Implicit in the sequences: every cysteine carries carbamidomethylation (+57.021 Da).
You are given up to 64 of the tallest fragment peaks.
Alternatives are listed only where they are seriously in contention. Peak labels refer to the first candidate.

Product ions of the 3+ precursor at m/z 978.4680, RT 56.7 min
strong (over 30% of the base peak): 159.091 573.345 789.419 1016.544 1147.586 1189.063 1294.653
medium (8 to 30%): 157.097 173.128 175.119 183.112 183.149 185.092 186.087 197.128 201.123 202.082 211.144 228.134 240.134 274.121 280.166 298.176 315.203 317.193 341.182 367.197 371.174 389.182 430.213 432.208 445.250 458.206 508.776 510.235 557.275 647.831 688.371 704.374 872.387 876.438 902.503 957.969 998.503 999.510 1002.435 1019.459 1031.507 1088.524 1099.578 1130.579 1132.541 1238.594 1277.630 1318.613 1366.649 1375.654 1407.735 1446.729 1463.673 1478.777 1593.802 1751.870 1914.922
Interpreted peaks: 175.119 (y1); 317.193 (y3); 445.250 (y4); 573.345 (y5); 688.371 (y6); 789.419 (y7); 902.503 (y8); 1016.544 (y9); 508.776 (y9++); 1147.586 (y10); 1294.653 (y11); 647.831 (y11++); 1407.735 (y12); 704.374 (y12++); 1478.777 (y13); 1593.802 (y14); 1751.870 (y16); 876.438 (y16++); 1914.922 (y17); 957.969 (y17++); 1031.507 (y18++); 1088.524 (y19++); 1189.063 (y21++); 1238.594 (y22++); 1318.613 (y23++); 185.092 (b2); 298.176 (b3); 458.206 (b4); 557.275 (b5); 872.387 (b8); 1019.459 (b9); 999.510 (y9-NH3); 1277.630 (y11-NH3); 1366.649 (y24-NH3++); 280.166 (b3-H2O); 1002.435 (b9-NH3); 157.097 (a2); 430.213 (a4); 183.149 (int. PL-CO); 202.082 (int. NS); 211.144 (int. PL); 228.134 (int. NL); 274.121 (int. LC); 371.174 (int. PLC)
Matches: {"SPLCVNSNFYGTDAIFMNLTDKQAAR": "very strong"}
Mods: only the fixed ones | Monoisotopic mass: 2932.3848 Da | Intensity explained: 78% | Backbone bonds with an ion: 21 of 25 | Protein: carnitine O-palmitoyltransferase (whd, Q9V3K9) | Residues: 246-271 | Measured neutral mass: 2932.382 Da

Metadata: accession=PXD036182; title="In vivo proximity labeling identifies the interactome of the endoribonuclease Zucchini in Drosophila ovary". Taxon: Drosophila melanogaster. Experimental condition: material: ovary; genotype: transgenic Zucchini-TurboID; treatment: bait: Zucchini-TurboID; extract: streptavidin-enriched biotinylated peptides. The digest was prepared with trypsin. Fragmentation: HCD; instrument: Orbitrap Eclipse.